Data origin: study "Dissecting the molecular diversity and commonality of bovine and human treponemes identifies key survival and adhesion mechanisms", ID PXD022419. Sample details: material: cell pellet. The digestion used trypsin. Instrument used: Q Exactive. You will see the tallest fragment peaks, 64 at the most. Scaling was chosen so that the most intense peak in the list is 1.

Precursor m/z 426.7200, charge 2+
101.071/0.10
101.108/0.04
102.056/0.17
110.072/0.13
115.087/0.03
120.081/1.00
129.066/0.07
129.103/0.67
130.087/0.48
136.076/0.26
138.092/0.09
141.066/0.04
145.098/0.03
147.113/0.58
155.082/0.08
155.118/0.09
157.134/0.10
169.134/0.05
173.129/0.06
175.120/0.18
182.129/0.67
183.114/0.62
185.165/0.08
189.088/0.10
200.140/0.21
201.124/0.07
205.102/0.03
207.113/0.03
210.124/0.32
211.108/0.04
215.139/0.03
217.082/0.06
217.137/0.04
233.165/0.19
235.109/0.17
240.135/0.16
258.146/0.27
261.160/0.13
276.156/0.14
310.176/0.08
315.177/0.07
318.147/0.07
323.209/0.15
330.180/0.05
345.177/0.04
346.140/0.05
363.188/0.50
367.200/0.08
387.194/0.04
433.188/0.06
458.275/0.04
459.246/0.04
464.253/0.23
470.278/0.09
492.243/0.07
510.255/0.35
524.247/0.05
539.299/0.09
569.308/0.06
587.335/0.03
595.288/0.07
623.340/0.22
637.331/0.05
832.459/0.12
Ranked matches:
  GSIMPGYK (confidence 0.98)
Theoretical neutral mass: 851.4211 Da
Cleavages seen: 5 of 7
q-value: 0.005
Assigned peaks: 147.113 y1, 310.176 y2, 367.200 y3, 464.253 y4, 595.288 y5, 258.146 b3, 129.103 y1-H2O, 130.087 y1-NH3, 240.135 b3-H2O, 318.147 internal PGY, 101.108 imm. K, 136.076 imm. Y